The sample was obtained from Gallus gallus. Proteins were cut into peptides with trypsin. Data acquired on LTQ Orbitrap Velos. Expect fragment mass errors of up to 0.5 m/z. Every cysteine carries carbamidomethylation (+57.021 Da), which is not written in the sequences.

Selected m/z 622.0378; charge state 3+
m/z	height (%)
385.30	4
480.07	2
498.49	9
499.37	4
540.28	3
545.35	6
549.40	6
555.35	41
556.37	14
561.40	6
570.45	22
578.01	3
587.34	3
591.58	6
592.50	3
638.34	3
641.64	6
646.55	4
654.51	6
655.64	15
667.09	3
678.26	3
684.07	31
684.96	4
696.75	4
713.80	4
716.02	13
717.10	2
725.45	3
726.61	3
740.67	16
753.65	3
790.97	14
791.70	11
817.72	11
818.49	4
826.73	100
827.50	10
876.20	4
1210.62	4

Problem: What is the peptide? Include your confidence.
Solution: LVATIEQIDRAVGIIPR, confident, 99%

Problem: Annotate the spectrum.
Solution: 498.49 [y4 or b5], 555.35 [y5 or y10^2], 561.40 [b10-H2O^2], 570.45 [b10^2], 646.55 [b12-H2O^2], 654.51 [y6], 655.64 [b12^2], 684.07 [y12^2 or b13^2], 725.45 [y7], 740.67 [y13^2 or b14^2], 790.97 [y14^2], 817.72 [y15-H2O^2], 826.73 [y15^2], 876.20 [y16^2], 1210.62 [b11]

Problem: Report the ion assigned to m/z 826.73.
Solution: The peak at m/z 826.73 comes from y15^2, that is, the last 15 residues (ATIEQIDRAVGIIPR), charge 2+.